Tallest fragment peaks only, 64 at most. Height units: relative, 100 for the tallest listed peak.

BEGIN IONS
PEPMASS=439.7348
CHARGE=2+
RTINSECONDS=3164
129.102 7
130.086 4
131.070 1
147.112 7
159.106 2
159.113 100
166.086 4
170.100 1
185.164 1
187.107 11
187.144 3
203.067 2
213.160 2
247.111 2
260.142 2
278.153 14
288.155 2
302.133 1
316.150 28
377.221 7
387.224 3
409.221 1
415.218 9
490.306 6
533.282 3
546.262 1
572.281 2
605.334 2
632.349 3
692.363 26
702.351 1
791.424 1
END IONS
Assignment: SVSDIVMK
How sure: 99%
Elemental formula: C37H67N9O13S
Theoretical neutral mass: 877.4579 Da
Mass error: -3.2 ppm
Backbone bonds with an ion: 7 of 7
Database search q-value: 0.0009
Source protein: Rhodanese domain-containing protein (AXG93_4295s1340, A0A176WAV0)
Residues: 438-445
Organism: Marchantia polymorpha
Specificity: one end was not made by the enzyme
Residues whose order the peaks leave open: none
Fragment annotation:
y1-H2O	129.10
y1-NH3	130.09
y1	147.11
a2	159.11
int IV-CO	185.16
b2	187.11
int SD	203.07
int IV	213.16
y2-H2O	260.14
y2	278.15
int VSD	302.13
int SDI	316.15
y3	377.22
int VSDI	415.22
y4	490.31
y5	605.33
y6	692.36
y7	791.42

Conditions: The sample analysed here came from Marchantia polymorpha. The peptides come from proteins digested with trypsin. Data were collected with HCD fragmentation on Orbitrap Exploris 480.